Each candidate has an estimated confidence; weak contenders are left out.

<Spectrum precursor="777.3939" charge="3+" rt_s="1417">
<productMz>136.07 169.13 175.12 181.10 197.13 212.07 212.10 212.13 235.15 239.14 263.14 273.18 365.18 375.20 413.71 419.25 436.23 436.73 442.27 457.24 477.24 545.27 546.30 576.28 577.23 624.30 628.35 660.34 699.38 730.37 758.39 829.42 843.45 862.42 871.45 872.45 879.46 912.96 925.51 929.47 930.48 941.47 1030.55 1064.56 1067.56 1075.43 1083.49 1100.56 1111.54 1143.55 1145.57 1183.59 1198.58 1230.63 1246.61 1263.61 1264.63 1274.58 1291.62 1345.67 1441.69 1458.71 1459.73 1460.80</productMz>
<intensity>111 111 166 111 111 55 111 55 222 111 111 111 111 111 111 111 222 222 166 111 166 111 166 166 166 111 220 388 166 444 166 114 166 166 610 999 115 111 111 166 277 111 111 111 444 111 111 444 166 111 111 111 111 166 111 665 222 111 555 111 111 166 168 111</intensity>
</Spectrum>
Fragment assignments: 175.12 y1, 872.45 y7, 436.73 y7^2, 1100.56 y9, 1263.61 y10, 1459.73 y12, 730.37 y12^2, 546.30 b4, 660.34 b5, 871.45 b7, 436.23 b7^2, 1067.56 b9, 1230.63 b10, 1458.71 b12, 758.39 y6-NH3, 1345.67 y11-NH3, 1441.69 b12-NH3, 843.45 a7, 212.10 NP internal
Ranked matches: {"FRELNPNPVYNNPNIEFPR": "90%"}
Precursor error: -0.2 ppm

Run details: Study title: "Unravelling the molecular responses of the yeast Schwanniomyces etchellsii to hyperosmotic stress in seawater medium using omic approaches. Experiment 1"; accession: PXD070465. Experimental condition: organism: Schwanniomyces etchellsii; strain: CECT 11406; material: yeast cells. Proteolytic enzyme: trypsin. Measurements were performed with TripleTOF 6600+ as the instrument.